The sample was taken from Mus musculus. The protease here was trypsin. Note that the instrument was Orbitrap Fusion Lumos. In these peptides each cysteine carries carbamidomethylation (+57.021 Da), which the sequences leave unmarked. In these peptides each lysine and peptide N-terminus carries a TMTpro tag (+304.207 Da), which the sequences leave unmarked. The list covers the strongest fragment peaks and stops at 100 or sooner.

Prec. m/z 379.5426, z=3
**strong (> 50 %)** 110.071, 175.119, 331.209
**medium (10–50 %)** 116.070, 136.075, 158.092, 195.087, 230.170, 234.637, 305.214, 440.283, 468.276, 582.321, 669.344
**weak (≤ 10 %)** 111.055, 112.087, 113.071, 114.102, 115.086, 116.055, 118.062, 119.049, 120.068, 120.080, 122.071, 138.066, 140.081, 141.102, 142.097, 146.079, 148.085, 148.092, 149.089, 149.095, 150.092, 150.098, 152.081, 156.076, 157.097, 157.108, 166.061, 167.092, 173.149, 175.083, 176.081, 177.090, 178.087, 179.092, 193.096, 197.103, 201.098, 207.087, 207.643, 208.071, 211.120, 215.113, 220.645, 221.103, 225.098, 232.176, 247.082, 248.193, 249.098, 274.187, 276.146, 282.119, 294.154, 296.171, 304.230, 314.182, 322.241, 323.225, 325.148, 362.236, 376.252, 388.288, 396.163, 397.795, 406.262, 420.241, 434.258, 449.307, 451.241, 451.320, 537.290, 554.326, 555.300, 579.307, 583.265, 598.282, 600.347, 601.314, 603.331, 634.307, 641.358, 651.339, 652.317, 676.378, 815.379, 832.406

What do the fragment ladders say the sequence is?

Precursor neutral mass is 1135.606 Da (m/z 379.5426, charge state 3+).

The y ions, taken from the C-terminus, build up from water plus a proton (19.018):
y1 175.119: +156.101 = R
y2 274.187: +99.068 = V
y3 331.209: +57.022 = G
y5 555.300: +224.091 = possibly H + S (order not shown)
Last y ion to MH+: 581.31 = possibly N + Y, after taking off the terminal +304.21 (order not shown)

b series (read from the N-terminus; start 1.007, a proton):
b1 468.276: +467.269 = Y with the terminal +304.21
b2 582.321: +114.045 = N

Putting the steps together: YN(224.091 Da)GVR. This is not a full sequence.

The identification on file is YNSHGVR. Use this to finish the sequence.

SH accounts for the 224.091 gap (calc. 224.091).
Total: 1135.606 Da calculated, 1135.606 Da from the precursor.

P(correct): 0.99
Labelled peaks: imm. H (110.07); y1 (175.12); y3 (331.21); imm. Y (136.08); whole tag (305.21); b1 (468.28); a1 (440.28); y1-17 (158.09); b2 (582.32); HG internal (195.09); y4^2 (234.64); y5 (555.30); SH internal (225.10); imm. R-17 (112.09); a2 (554.33); y2 (274.19); y3-17 (314.18); HG-28 internal (167.09); GV internal (157.10); y4-17 (451.24); HGV internal (294.15); SHG internal (282.12); SH-28 internal (197.10); SH-18 internal (207.09); y1-18 (157.11); a3 (641.36); b3-18 (651.34); y5-18 (537.29); NSHG internal (396.16)